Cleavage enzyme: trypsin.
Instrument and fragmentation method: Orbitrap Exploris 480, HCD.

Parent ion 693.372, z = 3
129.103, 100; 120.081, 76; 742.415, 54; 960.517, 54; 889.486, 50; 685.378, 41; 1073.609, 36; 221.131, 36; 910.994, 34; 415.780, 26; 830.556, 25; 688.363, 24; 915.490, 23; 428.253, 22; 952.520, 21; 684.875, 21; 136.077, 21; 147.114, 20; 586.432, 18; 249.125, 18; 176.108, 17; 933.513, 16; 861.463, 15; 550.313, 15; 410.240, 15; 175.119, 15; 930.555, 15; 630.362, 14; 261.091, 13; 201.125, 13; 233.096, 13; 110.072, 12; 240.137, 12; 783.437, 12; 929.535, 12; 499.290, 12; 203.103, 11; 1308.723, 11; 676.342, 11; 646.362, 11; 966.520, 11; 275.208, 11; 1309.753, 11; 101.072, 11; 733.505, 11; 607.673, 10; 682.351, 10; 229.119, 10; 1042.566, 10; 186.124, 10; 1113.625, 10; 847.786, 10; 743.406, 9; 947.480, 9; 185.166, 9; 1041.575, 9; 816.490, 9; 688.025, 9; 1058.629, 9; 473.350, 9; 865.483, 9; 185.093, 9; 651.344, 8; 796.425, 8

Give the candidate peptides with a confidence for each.
FTTYEKYEDAPFLVVKK
Posterior probability: 99%

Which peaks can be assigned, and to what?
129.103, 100 [y(1)-H2O]; 120.081, 76 [immonium F]; 742.415, 54 [unknown]; 960.517, 54 [unknown]; 889.486, 50 [unknown]; 685.378, 41 [unknown]; 1073.609, 36 [unknown]; 221.131, 36 [a(2)]; 910.994, 34 [unknown]; 415.780, 26 [y(7)(2+)]; 830.556, 25 [y(7)]; 688.363, 24 [unknown]; 915.490, 23 [y(15)(2+)]; 428.253, 22 [unknown]; 952.520, 21 [unknown]; 684.875, 21 [unknown]; 136.077, 21 [immonium Y]; 147.114, 20 [y(1)]; 586.432, 18 [y(5)]; 249.125, 18 [b(2)]; 176.108, 17 [unknown]; 933.513, 16 [unknown]; 861.463, 15 [unknown]; 550.313, 15 [unknown]; 410.240, 15 [unknown]; 175.119, 15 [unknown]; 930.555, 15 [unknown]; 630.362, 14 [unknown]; 261.091, 13 [unknown]; 201.125, 13 [unknown]; 233.096, 13 [unknown]; 110.072, 12 [unknown]; 240.137, 12 [unknown]; 783.437, 12 [y(13)(2+)]; 929.535, 12 [unknown]; 499.290, 12 [unknown]; 203.103, 11 [unknown]; 1308.723, 11 [y(11)]; 676.342, 11 [unknown]; 646.362, 11 [y(11)-NH3(2+)]; 966.520, 11 [unknown]; 275.208, 11 [y(2)]; 1309.753, 11 [unknown]; 101.072, 11 [unknown]; 733.505, 11 [y(6)]; 607.673, 10 [unknown]; 682.351, 10 [unknown]; 229.119, 10 [unknown]; 1042.566, 10 [unknown]; 186.124, 10 [unknown]; 1113.625, 10 [unknown]; 847.786, 10 [unknown]; 743.406, 9 [unknown]; 947.480, 9 [unknown]; 185.166, 9 [unknown]; 1041.575, 9 [unknown]; 816.490, 9 [unknown]; 688.025, 9 [unknown]; 1058.629, 9 [unknown]; 473.350, 9 [y(4)]; 865.483, 9 [unknown]; 185.093, 9 [unknown]; 651.344, 8 [unknown]; 796.425, 8 [unknown]